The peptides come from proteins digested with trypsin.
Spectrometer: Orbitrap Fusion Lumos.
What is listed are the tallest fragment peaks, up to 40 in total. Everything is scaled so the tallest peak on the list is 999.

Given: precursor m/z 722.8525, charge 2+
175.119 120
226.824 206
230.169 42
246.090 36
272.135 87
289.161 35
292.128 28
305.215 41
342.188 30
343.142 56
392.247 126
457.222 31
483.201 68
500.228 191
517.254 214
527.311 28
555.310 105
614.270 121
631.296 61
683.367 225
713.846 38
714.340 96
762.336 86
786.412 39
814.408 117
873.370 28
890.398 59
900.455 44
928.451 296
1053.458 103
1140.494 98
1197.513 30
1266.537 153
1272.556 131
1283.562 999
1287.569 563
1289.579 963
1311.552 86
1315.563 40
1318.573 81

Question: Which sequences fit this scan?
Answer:
1) [+304.2071]-SYQMNPMNR	0.99

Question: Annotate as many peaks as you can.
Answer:
175.119,y1
272.135,y2-NH3
289.161,y2
305.215,cleaved tag
343.142,int. MNP
392.247,b1
500.228,y4-NH3
517.254,y4
527.311,a2
555.310,b2
614.270,y5-NH3
631.296,y5
683.367,b3
713.846,precursor-H2O++
714.340,precursor-NH3++
762.336,y6
786.412,a4
814.408,b4
873.370,y7-NH3
890.398,y7
900.455,a5
928.451,b5
1053.458,y8

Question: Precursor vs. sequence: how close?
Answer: Theory gives m/z 722.8534; the error is then -1.3 ppm.